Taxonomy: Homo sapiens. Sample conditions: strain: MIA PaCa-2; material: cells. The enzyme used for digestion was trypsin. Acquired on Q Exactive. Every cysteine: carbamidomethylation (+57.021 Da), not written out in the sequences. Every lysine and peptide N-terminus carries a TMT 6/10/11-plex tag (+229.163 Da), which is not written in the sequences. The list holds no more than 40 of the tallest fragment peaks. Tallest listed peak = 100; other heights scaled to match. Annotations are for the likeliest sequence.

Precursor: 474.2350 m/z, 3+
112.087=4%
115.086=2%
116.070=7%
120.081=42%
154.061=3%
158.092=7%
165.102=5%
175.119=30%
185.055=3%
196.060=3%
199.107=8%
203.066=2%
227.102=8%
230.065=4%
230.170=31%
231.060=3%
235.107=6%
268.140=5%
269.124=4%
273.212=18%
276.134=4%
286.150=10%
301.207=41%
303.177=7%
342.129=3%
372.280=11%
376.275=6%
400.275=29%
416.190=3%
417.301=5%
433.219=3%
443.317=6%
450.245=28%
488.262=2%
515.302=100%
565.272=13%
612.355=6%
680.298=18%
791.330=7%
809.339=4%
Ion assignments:
175.119,y1
303.177,y2
450.245,y3
565.272,y4
680.298,y5
809.339,y6
301.207,b1
400.275,b2
515.302,b3
612.355,b4
158.092,y1-NH3
286.150,y2-NH3
433.219,y3-NH3
791.330,y6-H2O
273.212,a1
372.280,a2
199.107,int. PE-CO
203.066,int. DD-CO
227.102,int. PE
231.060,int. DD
276.134,int. FQ
342.129,int. DPE
112.087,Imm-R-NH3
120.081,Imm-F
230.170,cleaved tag
Top hit: AVDPEDDFQR, probability 99%
Theoretical neutral mass: 1419.6833 Da
Bond coverage: 9 of 9
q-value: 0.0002
Source protein: Probable rRNA-processing protein EBP2 (EBNA1BP2, Q99848)
Location: 95-104
Organism: Homo sapiens